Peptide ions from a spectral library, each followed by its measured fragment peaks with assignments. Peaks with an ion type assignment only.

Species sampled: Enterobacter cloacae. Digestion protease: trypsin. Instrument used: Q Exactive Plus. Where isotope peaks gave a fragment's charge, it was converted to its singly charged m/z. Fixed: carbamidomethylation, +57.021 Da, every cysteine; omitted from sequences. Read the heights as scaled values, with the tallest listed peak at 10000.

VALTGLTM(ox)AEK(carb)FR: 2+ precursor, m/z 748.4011
-----
120.0813 | 6929 F immonium
143.1184 | 5230 a2
171.1134 | 10000 b2
175.1195 | 7794 y1
254.1499 | 2805 LTG-18 internal
272.1635 | 3069 LTG internal
284.1982 | 3862 b3
322.1875 | 3239 y2
385.2459 | 1702 b4
424.2559 | 1738 b5-18
442.2659 | 2154 b5
493.2875 | 1680 y3
598.2986 | 1598 y10-17^2+
622.3332 | 3915 y4
693.3650 | 5830 y5
840.4046 | 5032 y6
877.4559 | 6489 y7-64
941.4568 | 7184 y7
1047.5590 | 2755 y9-64
1094.5242 | 2133 y9-17
1111.5681 | 5514 y9
1148.6165 | 2934 y10-64
1195.5718 | 1621 y10-17
1212.6064 | 4426 y10
1378.7063 | 1698 y12-18
-----
P(correct): 90%

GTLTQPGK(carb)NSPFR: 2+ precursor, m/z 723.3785
-----
101.0719 | 134 Q immonium
159.0775 | 229 b2
175.1196 | 248 y1
187.1450 | 189 TL-28 internal
197.1290 | 323 TL-18 internal
212.1043 | 142 TQ-18 internal
215.1397 | 415 TL internal
230.1143 | 536 TQ internal
254.1506 | 1514 b3-18
272.1614 | 287 b3
325.1877 | 222 LTQ-18 internal
343.1985 | 134 LTQ internal
355.1990 | 979 b4-18
373.2093 | 972 b4
419.2415 | 377 y3
464.7343 | 179 y8-17^2+
483.2555 | 789 b5-18
501.2688 | 200 b5
620.3170 | 448 y5
791.4141 | 113 y6
831.4130 | 137 y7-17
848.4405 | 389 y7
928.4665 | 1771 y8-17
945.4930 | 10000 y8
1055.5441 | 446 y9-18
1056.5254 | 547 y9-17
1073.5518 | 1038 y9
1157.5691 | 153 y10-17
1174.6021 | 683 y10
-----
P(correct): 90%

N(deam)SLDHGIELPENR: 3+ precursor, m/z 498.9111
-----
110.0720 | 1628 H immonium
171.1135 | 379 GI internal
175.0720 | 385 a2
175.1198 | 1567 y1
201.1244 | 266 SL internal
253.0951 | 256 DH internal
289.1629 | 1373 y2
300.1571 | 384 GIE internal
418.2057 | 923 y3
437.2155 | 296 HGIE internal
515.2589 | 10000 y4
532.7762 | 247 y9^2+
625.2606 | 568 b6
628.3437 | 346 y5
710.3481 | 582 a7
738.3461 | 1043 b7
757.3815 | 747 y6
849.3756 | 550 b8-18
867.3874 | 3118 b8
927.4889 | 280 y8
-----
P(correct): 98%

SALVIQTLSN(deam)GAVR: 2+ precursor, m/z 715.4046
-----
101.0713 | 631 Q immonium
131.0816 | 414 a2
143.1182 | 404 AV-28 internal
157.1337 | 266 AL-28 internal
159.0767 | 1632 b2
171.1130 | 407 AV internal
175.1194 | 2389 y1
185.1285 | 419 AL internal
185.1653 | 1198 LV-28 internal
212.1032 | 333 QT-18 internal
213.1600 | 1281 LV internal
228.1349 | 494 GAV internal
230.1146 | 353 QT internal
242.1496 | 782 IQ internal
254.1497 | 364 b3-18
272.1607 | 10000 b3
274.1879 | 311 y2
341.2201 | 266 VIQ internal
343.2342 | 1692 a4
353.2191 | 551 b4-18
371.2292 | 5337 b4
402.2468 | 4268 y4
484.3115 | 768 b5
517.2751 | 1487 y5
604.3071 | 4001 y6
717.3922 | 2610 y7
800.4260 | 422 y8-18
818.4399 | 5630 y8
928.4897 | 1567 y9-18
929.4739 | 2244 y9-17
946.4982 | 6499 y9
1059.5825 | 8223 y10
1158.6605 | 1564 y11
-----
P(correct): 99%